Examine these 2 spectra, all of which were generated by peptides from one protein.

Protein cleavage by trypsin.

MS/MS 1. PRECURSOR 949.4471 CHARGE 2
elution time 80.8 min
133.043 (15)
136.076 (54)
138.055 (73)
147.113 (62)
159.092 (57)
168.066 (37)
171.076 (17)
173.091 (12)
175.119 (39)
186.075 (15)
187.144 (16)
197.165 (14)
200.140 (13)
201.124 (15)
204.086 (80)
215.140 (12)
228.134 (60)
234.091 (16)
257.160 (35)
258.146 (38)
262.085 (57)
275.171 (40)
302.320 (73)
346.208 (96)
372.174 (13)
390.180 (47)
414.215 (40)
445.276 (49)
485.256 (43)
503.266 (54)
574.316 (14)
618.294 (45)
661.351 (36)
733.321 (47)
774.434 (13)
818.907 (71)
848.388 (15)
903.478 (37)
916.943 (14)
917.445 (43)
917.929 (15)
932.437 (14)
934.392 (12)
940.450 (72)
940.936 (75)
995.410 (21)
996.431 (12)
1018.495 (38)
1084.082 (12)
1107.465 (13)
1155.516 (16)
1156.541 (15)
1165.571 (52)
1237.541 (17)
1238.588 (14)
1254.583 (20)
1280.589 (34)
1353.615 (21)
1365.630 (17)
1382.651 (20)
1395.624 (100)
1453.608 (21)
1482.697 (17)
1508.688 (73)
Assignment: C(+57.02)TKLDDFDELSEVAQK, probability 0.99
Ions assigned:
a1	133.043
y1	147.113
int(LS)	201.124
a2	234.091
y2-H2O	257.160
y2-NH3	258.146
b2	262.085
y2	275.171
y3	346.208
b3-H2O	372.174
b3	390.180
y4	445.276
b4-H2O	485.256
b4	503.266
y5	574.316
b5	618.294
y6	661.351
b6	733.321
y7	774.434
y14++	818.907
y8	903.478
p-H2O++	940.450
p-NH3++	940.936
b8	995.410
y9	1018.495
y10	1165.571
b10	1237.541
y11	1280.589
y12	1395.624
b12	1453.608
y13	1508.688

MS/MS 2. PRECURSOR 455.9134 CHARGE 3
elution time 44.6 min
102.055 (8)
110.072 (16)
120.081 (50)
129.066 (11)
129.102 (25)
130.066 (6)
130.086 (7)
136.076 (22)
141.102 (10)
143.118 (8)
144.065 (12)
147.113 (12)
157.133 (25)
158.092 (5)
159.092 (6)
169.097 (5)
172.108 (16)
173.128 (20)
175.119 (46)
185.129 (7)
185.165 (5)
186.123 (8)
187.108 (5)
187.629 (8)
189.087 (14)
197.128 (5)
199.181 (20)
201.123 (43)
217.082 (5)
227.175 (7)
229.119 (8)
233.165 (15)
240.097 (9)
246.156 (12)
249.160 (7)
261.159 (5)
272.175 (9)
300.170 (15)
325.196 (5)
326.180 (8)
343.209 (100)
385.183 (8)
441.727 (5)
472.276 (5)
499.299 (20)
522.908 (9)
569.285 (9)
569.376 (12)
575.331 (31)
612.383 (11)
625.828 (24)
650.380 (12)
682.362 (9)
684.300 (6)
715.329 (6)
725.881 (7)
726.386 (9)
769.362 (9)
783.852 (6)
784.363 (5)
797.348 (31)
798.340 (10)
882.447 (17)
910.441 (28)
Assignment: DTGRYGFLLPAR, probability 0.99
Ions assigned:
immonium F	120.081
immonium Y	136.076
int(PA-CO)	141.102
y1-NH3	158.092
int(PA)	169.097
y3++	172.108
y1	175.119
a2	189.087
int(LL-CO)	199.181
b2	217.082
int(LL)	227.175
int(FL-CO)	233.165
y2	246.156
int(FL)	261.159
y3-H2O	325.196
y3-NH3	326.180
y3	343.209
y5	569.376
y10++	575.331
a8	882.447
b8	910.441

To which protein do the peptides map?
Carboxypeptidase A2 (CPA2, P48052, Homo sapiens).

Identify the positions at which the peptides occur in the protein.
CTKLDDFDELSEVAQK (320-335), DTGRYGFLLPAR (383-394).

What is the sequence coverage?
A total of 28 of 419 residues (7%).